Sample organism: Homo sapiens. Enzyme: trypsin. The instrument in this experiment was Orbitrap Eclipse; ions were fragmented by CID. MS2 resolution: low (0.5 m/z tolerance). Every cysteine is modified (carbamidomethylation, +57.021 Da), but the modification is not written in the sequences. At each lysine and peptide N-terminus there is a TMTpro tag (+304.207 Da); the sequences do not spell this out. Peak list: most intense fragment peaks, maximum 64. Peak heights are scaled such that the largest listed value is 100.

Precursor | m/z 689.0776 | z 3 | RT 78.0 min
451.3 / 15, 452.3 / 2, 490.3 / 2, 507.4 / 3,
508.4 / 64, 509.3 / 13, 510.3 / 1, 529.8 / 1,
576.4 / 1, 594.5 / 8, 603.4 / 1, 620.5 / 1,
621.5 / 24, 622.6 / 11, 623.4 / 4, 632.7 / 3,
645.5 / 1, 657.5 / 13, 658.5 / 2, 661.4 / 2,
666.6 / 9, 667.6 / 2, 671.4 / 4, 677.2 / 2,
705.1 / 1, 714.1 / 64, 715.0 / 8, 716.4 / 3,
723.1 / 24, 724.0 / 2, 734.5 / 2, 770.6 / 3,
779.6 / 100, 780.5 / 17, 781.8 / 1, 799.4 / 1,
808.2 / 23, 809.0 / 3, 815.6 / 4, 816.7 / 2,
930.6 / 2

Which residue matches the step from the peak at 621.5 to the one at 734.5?
The spacing comes out at 113.0. That corresponds to leucine or isoleucine (L/I), residue mass 113.1.

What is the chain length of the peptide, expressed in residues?
Number of residues: 14.

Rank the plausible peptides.
ALNIVDQEGSLLGK
Conf.: 0.99

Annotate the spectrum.
451.3  y(1)
452.3  y(1) M+1
490.3  y(2)-H2O
508.4  y(2)
509.3  y(2) M+1
594.5  b(8)²⁺
621.5  y(3)
622.6  y(3) M+1
657.5  b(10)-H2O²⁺
666.6  b(10)²⁺ or y(10)-H2O²⁺
714.1  b(11)-H2O²⁺
723.1  b(11)²⁺ or y(11)-H2O²⁺
734.5  y(4)
770.6  b(12)-H2O²⁺
779.6  b(12)²⁺
808.2  b(13)²⁺
815.6  b(5)
816.7  b(5) M+1

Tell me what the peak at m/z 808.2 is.
That's b(13)²⁺ at m/z 808.2, in other words the first 13 residues (ALNIVDQEGSLLG), charge 2+.

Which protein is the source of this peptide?
SURP and G-patch domain-containing protein 2 (SUGP2, Q8IX01), residues 215 to 228.

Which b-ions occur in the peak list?
b5, b8, b12 and b13.

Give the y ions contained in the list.
y1, y2, y3 and y4.